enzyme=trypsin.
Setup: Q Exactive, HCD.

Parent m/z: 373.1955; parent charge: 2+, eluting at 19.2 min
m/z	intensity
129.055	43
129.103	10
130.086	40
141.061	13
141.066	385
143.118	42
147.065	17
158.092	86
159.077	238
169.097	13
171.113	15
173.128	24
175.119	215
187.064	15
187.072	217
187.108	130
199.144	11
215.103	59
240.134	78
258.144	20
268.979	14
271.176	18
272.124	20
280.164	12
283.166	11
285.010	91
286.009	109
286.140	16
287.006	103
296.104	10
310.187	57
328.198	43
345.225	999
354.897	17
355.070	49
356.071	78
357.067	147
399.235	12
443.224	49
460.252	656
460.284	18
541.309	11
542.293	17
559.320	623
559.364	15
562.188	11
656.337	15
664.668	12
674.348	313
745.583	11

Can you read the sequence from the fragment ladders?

Precursor m/z 373.1955 at 2+ works out to 744.376 Da neutral mass.

y series, read from the C-terminus, starting from water plus a proton (19.018):
y1 175.119: +156.101 = R
y3 345.225: +170.106 = a gap consistent with A + V, or G + L/I
y4 460.252: +115.027 = D
y5 559.320: +99.068 = V
y6 674.348: +115.028 = D
MH+ exceeds the last y ion by 71.04, corresponding to A

b ions: N-terminus first, starting mass one proton (1.007):
b 187.072: +186.065 = a gap consistent with W, or A + D, or E + G
b 286.140: +99.068 = V

From these steps alone: ADVD<gap 170.106>R.

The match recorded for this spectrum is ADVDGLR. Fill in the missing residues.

- GL: calculated 170.106, observed 170.106
The peptide's calculated mass is 744.377 Da.

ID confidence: 0.99
Peak identities: 143.12 int GL-CO, 158.09 y1-NH3, 159.08 a2, 171.11 int GL, 175.12 y1, 187.07 b2, 187.11 int DV-CO, 215.10 int DV, 258.14 a3, 271.18 y2-NH3, 272.12 int VDG, 280.16 y5²⁺, 286.14 b3, 328.20 y3-NH3, 345.23 y3, 443.22 y4-NH3, 460.25 y4, 541.31 y5-H2O, 542.29 y5-NH3, 559.32 y5, 656.34 y6-H2O, 674.35 y6